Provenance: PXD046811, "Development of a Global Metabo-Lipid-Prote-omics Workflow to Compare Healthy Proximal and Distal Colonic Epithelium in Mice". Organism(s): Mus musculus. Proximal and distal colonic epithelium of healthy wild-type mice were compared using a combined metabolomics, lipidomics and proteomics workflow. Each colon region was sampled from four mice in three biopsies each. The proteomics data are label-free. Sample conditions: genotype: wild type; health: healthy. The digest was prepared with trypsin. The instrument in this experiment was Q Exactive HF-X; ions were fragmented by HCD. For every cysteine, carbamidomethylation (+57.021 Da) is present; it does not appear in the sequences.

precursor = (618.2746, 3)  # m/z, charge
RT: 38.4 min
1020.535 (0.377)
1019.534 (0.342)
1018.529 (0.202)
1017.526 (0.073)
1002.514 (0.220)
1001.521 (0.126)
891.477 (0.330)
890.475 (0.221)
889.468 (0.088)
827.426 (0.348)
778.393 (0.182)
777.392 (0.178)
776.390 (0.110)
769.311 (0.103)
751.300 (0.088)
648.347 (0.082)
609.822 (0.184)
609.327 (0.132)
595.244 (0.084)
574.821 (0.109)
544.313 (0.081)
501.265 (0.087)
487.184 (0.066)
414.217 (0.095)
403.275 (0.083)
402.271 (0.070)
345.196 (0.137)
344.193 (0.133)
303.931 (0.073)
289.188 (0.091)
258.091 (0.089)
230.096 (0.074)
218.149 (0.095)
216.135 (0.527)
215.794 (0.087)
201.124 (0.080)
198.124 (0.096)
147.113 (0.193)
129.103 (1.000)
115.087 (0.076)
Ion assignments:
147.113,y1
544.313,y5
827.426,y8
414.217,y8 2+
595.244,b6
769.311,b8
129.103,y1-H2O
216.135,y2-H2O
751.300,b8-H2O
Top hit: GHEDGVSSPCPGEPNVSK 90%
Formula: C75H117N23O30S
Calculated mass: 1851.8057 Da
Cleavages seen: 5 of 17
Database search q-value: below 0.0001
Protein: Inositol 1,4,5-triphosphate receptor associated 1 (Irag1, Q9WUX5)
Species: Mus musculus
Neutral mass: 1851.802 Da
Residues the ladder does not order: G1-V6, P9-C10, P11-E13, P14-S17